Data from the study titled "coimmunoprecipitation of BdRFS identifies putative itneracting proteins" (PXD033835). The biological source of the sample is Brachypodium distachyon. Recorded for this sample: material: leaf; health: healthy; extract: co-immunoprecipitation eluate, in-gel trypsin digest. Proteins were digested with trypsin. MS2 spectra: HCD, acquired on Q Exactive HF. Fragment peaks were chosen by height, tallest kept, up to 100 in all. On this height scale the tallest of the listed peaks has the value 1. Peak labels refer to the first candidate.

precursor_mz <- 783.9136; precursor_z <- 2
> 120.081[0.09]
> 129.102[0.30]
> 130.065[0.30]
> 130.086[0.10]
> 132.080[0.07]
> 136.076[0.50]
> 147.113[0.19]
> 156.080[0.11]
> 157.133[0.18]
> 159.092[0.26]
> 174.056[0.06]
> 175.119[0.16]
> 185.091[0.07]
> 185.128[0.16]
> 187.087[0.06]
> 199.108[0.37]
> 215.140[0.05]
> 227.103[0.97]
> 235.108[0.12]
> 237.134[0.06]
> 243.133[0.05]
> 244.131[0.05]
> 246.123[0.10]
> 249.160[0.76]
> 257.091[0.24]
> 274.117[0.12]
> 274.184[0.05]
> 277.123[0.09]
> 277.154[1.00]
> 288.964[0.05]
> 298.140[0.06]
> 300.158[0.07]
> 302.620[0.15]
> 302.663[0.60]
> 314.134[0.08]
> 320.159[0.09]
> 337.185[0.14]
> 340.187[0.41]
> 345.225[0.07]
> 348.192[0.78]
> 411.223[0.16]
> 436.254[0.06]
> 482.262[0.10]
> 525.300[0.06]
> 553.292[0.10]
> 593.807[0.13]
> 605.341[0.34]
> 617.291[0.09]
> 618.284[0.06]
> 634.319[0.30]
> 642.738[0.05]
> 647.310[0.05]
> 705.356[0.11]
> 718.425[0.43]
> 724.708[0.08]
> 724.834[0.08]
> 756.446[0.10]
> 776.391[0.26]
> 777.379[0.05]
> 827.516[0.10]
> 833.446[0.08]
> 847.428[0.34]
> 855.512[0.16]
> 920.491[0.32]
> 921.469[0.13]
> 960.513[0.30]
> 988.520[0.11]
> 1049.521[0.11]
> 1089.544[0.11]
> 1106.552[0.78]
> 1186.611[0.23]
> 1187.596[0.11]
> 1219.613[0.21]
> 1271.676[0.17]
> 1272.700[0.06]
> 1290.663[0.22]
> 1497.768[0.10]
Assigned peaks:
136.076  imm Y
175.119  y1
249.160  a2
274.184  y2
277.154  b2
300.158  internal LGE
345.225  y3
348.192  b3
605.341  y5
718.425  y6
833.446  y7
920.491  y8
1049.521  y9
1106.552  y10
1219.613  y11
1290.663  y12
Best hit: LYALGESDLPYAVR
Probability: 99%
Alternatives: none
Molecular formula: C72H111N17O22 | Calculated monoisotopic mass: 1565.8090 Da | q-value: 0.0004 | Organism: Brachypodium distachyon | Residues the ladder does not order: L1-Y2, P10-Y11